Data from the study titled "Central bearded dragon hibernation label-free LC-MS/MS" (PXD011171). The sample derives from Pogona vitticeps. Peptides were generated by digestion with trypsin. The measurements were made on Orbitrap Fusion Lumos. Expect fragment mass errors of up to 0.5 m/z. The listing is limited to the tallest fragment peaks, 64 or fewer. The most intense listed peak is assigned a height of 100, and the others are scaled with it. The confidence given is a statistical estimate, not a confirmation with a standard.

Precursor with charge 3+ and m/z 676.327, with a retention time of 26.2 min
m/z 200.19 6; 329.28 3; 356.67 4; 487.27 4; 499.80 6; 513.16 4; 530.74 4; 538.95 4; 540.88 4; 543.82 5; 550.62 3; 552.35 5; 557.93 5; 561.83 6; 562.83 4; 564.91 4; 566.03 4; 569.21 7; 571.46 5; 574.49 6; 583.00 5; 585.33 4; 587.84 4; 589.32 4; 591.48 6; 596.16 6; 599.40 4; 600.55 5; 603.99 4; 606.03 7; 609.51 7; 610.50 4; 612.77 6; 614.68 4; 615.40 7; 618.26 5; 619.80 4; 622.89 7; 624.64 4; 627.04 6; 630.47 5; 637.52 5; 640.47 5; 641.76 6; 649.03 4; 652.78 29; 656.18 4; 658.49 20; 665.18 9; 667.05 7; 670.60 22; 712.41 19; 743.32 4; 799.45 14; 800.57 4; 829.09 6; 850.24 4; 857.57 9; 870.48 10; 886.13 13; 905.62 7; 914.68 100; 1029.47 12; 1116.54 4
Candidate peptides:
#1 AKGGGGGGGSGGGGDKASPQSAPGR (confident)
Calculated monoisotopic mass: 2025.9576 Da | Intensity explained: 54% | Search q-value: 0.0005 | From protein: Microtubule cross-linking factor 3 isoform X1 (MTCL3, A0ABM5G5X8) | Residues the ladder does not order: S10-D15, S21-A22, P23-R25
Explained peaks: b(2) 200.19; y(3) 329.28; y(5) 487.27; b(9) 599.40; y(6) 615.40; y(24)^3 652.78; b(18)^2 658.49; precursor-H2O^3 670.60; y(7) 712.41; y(8) 799.45; y(20)^2 829.09; y(21)^2 or b(13) 857.57; y(9) 870.48; y(22)^2 886.13; y(23)^2 914.68; b(15) 1029.47